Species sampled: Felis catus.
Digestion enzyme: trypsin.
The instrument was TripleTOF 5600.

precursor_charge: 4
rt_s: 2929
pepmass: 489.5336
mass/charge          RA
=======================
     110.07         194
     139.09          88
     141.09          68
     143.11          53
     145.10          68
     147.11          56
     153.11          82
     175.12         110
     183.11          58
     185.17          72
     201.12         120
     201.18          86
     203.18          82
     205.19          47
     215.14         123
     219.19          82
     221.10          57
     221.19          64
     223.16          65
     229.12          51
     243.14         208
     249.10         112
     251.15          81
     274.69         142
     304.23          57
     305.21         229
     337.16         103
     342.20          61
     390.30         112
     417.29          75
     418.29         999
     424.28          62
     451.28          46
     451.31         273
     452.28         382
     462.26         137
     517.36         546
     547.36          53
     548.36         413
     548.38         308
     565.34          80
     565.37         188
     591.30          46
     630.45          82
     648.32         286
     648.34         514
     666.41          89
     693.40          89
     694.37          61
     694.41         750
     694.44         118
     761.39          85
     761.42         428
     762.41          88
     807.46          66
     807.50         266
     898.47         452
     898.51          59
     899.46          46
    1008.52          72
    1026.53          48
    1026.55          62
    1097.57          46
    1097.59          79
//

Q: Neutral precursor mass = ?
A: Result 1954.105 Da; calc: (m/z − 1.00728) × 4.

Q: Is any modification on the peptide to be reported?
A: Yes, the following: an iTRAQ 8-plex tag on the N-terminus.

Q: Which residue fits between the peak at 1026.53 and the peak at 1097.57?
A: It works out to 71.04, which fits alanine (A) (residue mass 71.04).

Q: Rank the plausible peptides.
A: (itraq8)-LVLEVAQHLGESTVR, probability 99%

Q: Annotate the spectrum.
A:
ion	m/z
y1	175.12
y4	462.26
y5	591.30
y7	761.42
y8	898.47
y9	1026.53
y10	1097.57
b1	418.29
b2	517.36
b3	630.45
y9-H2O	1008.52
a1	390.30
internal AQH	337.16
internal VLE	342.20
H immonium	110.07

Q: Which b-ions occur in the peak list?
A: b1, b2 and b3.

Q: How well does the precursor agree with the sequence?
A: The m/z calculates to 489.5361, so the error is -5.2 ppm.

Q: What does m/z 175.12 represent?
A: For m/z 175.12, the assignment is y1: the last residue (R), charge 1+.